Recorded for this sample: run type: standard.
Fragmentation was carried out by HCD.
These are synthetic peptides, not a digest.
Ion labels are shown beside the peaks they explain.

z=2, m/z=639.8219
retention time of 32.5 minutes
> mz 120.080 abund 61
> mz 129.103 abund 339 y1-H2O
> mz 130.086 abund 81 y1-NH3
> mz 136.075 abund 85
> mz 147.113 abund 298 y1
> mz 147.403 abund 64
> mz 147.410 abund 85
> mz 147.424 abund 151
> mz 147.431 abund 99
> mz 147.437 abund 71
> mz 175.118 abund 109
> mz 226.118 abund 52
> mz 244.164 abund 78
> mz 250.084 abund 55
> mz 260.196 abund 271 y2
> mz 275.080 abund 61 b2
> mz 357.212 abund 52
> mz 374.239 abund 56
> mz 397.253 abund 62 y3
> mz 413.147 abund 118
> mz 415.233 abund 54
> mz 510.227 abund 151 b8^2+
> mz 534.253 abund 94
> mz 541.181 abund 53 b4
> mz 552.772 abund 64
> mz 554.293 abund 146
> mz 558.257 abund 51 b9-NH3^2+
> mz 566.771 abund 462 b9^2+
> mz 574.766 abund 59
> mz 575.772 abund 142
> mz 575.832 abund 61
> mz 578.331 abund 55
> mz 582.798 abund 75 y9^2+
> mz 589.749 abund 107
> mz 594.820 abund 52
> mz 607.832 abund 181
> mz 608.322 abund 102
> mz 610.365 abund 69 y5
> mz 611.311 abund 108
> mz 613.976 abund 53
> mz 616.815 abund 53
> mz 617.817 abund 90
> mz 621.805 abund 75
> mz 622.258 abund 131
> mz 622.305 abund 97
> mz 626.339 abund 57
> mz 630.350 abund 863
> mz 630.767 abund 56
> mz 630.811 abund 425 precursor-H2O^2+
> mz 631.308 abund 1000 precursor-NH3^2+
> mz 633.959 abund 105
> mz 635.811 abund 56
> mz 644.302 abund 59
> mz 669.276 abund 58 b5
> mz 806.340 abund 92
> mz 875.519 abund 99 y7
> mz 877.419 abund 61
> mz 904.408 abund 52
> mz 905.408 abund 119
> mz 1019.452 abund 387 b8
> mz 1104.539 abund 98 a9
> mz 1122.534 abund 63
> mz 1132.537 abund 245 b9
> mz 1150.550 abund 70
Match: NC(cam)EHKNVHLK [0.99]
Elemental formula: C53H87N19O16S | Calculated mass: 1277.6299 Da | Precursor mass error: -0.5 ppm | Explained intensity: 49% | Residues the ladder does not order: N6-V7